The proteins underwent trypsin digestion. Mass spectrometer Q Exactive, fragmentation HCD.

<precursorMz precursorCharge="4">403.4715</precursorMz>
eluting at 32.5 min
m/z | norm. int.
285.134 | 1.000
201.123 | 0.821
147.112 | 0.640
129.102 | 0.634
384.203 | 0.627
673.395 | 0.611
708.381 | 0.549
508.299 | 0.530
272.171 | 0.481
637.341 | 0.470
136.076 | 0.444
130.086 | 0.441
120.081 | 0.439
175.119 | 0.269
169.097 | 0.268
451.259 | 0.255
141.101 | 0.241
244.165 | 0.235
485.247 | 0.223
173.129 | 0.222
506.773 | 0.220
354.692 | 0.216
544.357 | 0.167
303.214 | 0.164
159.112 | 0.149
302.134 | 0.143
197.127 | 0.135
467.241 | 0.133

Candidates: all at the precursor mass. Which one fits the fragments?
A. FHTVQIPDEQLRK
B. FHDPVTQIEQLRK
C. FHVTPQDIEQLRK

C, that is, FHVTPQDIEQLRK. Matched b and y fragment ions: 6 for A, 6 for B and 8 for C.

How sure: 0.99
Peaks accounted for: 120.081 [immonium F]; 129.102 [y1-H2O]; 130.086 [y1-NH3]; 147.112 [y1]; 173.129 [internal VT-CO]; 201.123 [internal VT]; 285.134 [b2]; 303.214 [y2]; 384.203 [b3]; 451.259 [y7 2+]; 467.241 [b4-H2O]; 485.247 [b4]; 506.773 [y8-NH3 2+]; 544.357 [y4]; 673.395 [y5]